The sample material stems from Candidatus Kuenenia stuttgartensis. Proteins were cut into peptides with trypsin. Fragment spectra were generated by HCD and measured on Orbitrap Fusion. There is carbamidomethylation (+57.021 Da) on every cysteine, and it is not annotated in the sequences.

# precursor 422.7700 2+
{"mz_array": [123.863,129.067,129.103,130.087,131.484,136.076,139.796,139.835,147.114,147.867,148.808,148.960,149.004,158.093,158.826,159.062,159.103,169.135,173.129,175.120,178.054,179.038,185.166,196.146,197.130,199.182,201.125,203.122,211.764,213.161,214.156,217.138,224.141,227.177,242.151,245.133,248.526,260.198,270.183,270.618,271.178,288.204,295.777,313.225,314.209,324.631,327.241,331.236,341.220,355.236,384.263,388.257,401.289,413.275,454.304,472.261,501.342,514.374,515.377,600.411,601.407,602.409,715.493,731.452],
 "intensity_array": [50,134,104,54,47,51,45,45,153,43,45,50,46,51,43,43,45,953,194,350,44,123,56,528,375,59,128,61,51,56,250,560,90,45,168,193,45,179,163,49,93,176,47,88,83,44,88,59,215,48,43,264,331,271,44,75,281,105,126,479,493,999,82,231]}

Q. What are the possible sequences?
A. LMVLGAIK (almost certain)

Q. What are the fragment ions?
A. {"y1-H2O+": 129.103, "y1-NH3+": 130.087, "y1+": 147.114, "a2+": 217.138, "int LGA": 242.151, "b2+": 245.133, "y2+": 260.198, "int VLG": 270.183, "y3-H2O+": 313.225, "y3-NH3+": 314.209, "y3+": 331.236, "int VLGA": 341.220, "int LGAI": 355.236, "y4+": 388.257, "y5+": 501.342, "y6+": 600.411, "y7+": 731.452}

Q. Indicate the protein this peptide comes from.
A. Carbon monoxide dehydrogenase accessory protein CooC (cooC, A0A2C9CE12, Kuenenia stuttgartiensis), residues 100 to 107.

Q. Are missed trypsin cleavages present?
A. There are none.